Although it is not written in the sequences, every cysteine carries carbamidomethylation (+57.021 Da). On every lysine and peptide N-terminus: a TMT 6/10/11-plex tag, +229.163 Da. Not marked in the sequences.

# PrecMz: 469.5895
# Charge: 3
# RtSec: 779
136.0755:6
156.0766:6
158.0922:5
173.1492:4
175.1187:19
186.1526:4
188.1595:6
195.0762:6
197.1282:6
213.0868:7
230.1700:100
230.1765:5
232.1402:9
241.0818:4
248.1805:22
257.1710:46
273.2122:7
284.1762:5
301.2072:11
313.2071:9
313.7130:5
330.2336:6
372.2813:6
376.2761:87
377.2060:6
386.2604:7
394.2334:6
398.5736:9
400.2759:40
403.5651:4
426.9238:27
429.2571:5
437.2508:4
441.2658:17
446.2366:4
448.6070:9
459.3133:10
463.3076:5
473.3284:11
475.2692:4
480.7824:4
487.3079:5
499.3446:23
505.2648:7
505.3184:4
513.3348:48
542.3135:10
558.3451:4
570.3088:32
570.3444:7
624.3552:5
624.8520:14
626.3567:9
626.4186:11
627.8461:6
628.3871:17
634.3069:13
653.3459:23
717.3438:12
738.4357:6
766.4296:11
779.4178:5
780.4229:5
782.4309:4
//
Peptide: M[Oxidation]QEM[Oxidation]LHK (0.99)
Elemental formula: C54[13C]8H105N13[15N]2O17S2
Theoretical neutral mass: 1405.7463 Da
Precursor error: +0.2 ppm
Matched intensity: 45%
Bond coverage: 6 of 6
Precursor neutral mass: 1405.747 Da
Residues whose order the peaks leave open: none
Annotated peaks: whole tag at 230.1700, y1 at 376.2761, y2 at 513.3348, y2++ at 257.1710, b3-CH4SO at 570.3088, b2-CH4SO at 441.2658, b3 at 634.3069, b4-CH4SO at 717.3438, y3 at 626.4186, b2 at 505.2648, b1 at 377.2060, y3++ at 313.7130

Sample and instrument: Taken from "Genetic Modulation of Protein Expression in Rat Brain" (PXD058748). Origin (species): Rattus norvegicus. Sample details: material: whole brain. Cleavage enzyme: trypsin. The peptide ions were fragmented by HCD; the mass spectrometer was Orbitrap Fusion.